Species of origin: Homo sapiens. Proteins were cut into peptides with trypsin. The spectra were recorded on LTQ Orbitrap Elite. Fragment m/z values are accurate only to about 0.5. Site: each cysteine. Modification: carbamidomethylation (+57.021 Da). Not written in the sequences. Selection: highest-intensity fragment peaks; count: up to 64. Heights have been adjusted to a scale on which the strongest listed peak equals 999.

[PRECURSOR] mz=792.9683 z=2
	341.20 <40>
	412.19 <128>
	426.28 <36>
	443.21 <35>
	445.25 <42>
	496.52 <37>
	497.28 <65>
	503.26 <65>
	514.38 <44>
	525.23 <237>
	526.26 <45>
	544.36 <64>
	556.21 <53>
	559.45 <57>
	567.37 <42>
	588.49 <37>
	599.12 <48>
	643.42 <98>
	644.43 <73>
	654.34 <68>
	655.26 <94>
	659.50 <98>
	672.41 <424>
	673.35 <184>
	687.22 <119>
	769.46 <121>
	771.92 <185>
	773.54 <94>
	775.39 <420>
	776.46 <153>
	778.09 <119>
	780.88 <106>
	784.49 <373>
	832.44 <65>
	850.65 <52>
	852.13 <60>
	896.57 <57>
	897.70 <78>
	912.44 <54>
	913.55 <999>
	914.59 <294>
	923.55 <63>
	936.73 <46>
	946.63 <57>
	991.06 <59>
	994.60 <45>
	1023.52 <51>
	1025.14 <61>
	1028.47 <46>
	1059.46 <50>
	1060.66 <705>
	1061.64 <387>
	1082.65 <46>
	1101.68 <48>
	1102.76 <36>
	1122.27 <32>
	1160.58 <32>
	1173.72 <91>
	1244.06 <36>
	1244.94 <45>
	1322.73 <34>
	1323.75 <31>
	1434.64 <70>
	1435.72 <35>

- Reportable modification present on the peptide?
  Yes. The peptide carries the following: a SILAC label on K15.

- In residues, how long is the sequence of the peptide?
  Residue count: 15.

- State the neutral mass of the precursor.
  First m/z − 1.00728, then × 2: 1583.922 Da.

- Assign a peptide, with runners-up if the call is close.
  LVQAIFPTPDPAALK[Label:2H(4)], very high, 99%

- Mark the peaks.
  b3 341.20; b4 412.19; a5 497.28; y5 503.26; b5 525.23; b5 isotope 526.26; b6-H2O 654.34; b6-NH3 655.26; b6 672.41; b6 isotope 673.35; y13^2 687.22; b7 769.46; y9-NH3 896.57; y9 913.55; y9 isotope 914.59; y10 1060.66; y10 isotope 1061.64; b10 1082.65; y11 1173.72